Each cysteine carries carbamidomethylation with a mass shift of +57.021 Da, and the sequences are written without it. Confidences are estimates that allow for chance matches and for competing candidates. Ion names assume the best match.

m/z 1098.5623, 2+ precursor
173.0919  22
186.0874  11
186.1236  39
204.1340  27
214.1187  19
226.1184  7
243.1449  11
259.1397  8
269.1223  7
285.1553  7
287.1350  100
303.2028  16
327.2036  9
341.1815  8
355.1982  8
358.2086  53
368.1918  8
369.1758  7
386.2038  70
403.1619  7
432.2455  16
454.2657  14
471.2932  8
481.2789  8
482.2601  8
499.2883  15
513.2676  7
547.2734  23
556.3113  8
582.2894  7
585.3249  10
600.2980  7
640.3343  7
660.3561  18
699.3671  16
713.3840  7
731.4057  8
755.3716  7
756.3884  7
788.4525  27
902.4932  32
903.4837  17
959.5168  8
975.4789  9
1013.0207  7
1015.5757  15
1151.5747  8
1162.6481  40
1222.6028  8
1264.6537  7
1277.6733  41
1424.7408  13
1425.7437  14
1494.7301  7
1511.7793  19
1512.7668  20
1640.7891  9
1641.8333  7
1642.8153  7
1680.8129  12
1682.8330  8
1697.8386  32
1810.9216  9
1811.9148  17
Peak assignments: b3 287.1350, b4 386.2038, a4 358.2086, y11 1277.6733, y10 1162.6481, y2-H2O 186.1236, y8 902.4932, y15 1697.8386, y2 204.1340, y7 788.4525, y5 547.2734, b2 173.0919, int(NV) 214.1187, y13 1511.7793, y6 660.3561, y16 13C 1811.9148, y3 303.2028, y4 432.2455, y9 1015.5757, b5 499.2883, y12 13C 1425.7437, y12 1424.7408, y15-NH3 1680.8129, int(NK) 243.1449, int(AN) 186.0874, int(NVL) 327.2036, y16 1810.9216, b5-H2O 481.2789, a5 471.2932, a3 259.1397, b6 556.3113, b4-H2O 368.1918, b5-NH3 482.2601, y13(2+) 756.3884, b4-NH3 369.1758, int(ANV) 285.1553, b3-H2O 269.1223
Hits:
1. TANVLGESFDFINKIDEVGK | 0.99
Modifications: none; Chemical formula: C98H154N24O33; Monoisotopic mass: 2195.1110 Da; Explained intensity: 77%; Source protein: Endonuclease/exonuclease/phosphatase (Fjoh_0074, A5FNW0); Protein's organism: Flavobacterium johnsoniae

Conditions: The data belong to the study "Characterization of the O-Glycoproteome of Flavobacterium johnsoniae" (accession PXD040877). Sample origin: Flavobacterium johnsoniae UW101. Sample conditions: strain: UW101; extract: SDS-PAGE gel bands, trypsin digest. Proteins were cut into peptides with trypsin. Measured on Orbitrap Fusion Lumos.